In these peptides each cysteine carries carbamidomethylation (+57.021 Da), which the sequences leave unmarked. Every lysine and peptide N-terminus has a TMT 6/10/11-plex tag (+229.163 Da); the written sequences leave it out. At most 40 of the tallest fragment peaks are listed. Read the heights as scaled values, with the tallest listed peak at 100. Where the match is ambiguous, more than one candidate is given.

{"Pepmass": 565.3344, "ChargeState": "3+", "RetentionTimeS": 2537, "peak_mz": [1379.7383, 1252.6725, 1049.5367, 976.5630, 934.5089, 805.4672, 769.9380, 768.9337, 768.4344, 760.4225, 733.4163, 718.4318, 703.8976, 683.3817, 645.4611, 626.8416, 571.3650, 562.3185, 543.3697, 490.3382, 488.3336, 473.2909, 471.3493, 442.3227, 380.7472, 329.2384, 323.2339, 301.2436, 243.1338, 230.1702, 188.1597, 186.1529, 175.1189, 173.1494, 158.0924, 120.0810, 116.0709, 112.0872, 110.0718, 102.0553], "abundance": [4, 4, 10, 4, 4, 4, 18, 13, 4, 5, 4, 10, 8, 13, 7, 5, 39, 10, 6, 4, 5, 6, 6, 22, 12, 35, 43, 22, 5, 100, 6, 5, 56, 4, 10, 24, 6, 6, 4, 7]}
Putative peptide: VIEFSEDKIR
Match probability: 0.99
Not ruled out: -
Elemental formula: C71[13C]8H130N16[15N]2O22
Cleavages seen: 9 of 9
Protein: Tight junction-associated protein 1 (Tjap1, Q9DCD5)
Residues: 326-335
Protein's organism: Mus musculus
Precursor neutral mass: 1692.981 Da
Order taken from the database: none
Peak identities: E immonium 102.0553, R-NH3 immonium 112.0872, F immonium 120.0810, y1-NH3 158.0924, y1 175.1189, intact tag 230.1702, IE internal 243.1338, a1 301.2436, y3^2+ 323.2339, b1 329.2384, y4^2+ 380.7472, b2 442.3227, KI internal 471.3493, DK internal 473.2909, a3 543.3697, y7^2+ 562.3185, b3 571.3650, y8^2+ 626.8416, y3 645.4611, y9^2+ 683.3817, b8^2+ 703.8976, b4 718.4318, b5 805.4672, b6 934.5089, y6 976.5630, b7 1049.5367, y8 1252.6725

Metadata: The sample material stems from Mus musculus. Sample details: strain: C57BL/6 background; material: tibialis anterior muscle; health: mixed: healthy and Duchenne muscular dystrophy models; multiplexed genotypes: wild type, mdx, mdx52 (3 mice each); fraction: IEF fraction 63. Digestion was done with trypsin. MS/MS on Q Exactive, fragmentation by HCD.